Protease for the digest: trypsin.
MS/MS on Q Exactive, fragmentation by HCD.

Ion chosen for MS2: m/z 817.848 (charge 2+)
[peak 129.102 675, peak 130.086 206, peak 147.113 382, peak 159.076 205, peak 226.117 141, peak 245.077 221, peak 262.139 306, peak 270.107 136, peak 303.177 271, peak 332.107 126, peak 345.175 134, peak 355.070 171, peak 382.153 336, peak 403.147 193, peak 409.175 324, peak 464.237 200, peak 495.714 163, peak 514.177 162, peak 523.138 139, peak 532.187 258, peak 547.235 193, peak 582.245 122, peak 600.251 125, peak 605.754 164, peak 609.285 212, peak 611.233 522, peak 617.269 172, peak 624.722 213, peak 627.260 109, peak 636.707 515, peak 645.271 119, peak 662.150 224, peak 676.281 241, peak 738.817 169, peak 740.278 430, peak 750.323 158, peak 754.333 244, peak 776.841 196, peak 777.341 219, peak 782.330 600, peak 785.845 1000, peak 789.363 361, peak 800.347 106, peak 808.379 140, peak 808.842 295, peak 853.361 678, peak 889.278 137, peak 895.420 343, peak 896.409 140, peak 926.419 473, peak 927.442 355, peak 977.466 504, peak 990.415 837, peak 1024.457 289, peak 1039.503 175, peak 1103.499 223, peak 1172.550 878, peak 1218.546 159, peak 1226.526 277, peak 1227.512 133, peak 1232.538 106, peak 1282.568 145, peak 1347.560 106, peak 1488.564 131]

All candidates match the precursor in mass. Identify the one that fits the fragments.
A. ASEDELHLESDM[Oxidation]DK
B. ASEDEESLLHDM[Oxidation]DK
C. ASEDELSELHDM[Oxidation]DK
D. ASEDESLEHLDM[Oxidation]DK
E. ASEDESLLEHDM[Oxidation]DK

Pick A, ASEDELHLESDM[Oxidation]DK. Number of matched b and y ions: 21 for A, 13 for B, 16 for C, 13 for D and 13 for E.

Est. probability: 99%
Marked peaks: {"y1-H2O": 129.102, "y1-NH3": 130.086, "y1": 147.113, "b2": 159.076, "int ED": 245.077, "y2": 262.139, "b3-H2O": 270.107, "int SED": 332.107, "y3-CH4SO": 345.175, "b4": 403.147, "y3": 409.175, "y8++": 495.714, "b5-H2O": 514.177, "b5": 532.187, "b10-H2O++": 547.235, "y5": 611.233, "b6-H2O": 627.260, "b6": 645.271, "y6-CH4SO": 676.281, "y12++": 738.817, "y6": 740.278, "a7": 754.333, "b7": 782.330, "precursor-CH4SO++": 785.845, "y7-CH4SO": 789.363, "precursor-H2O++": 808.842, "y7": 853.361, "b8": 895.420, "y8-CH4SO": 926.419, "y8": 990.415, "b9": 1024.457, "y9-CH4SO": 1039.503, "y9": 1103.499, "b11": 1226.526, "y10": 1232.538, "y11": 1347.560, "b13": 1488.564}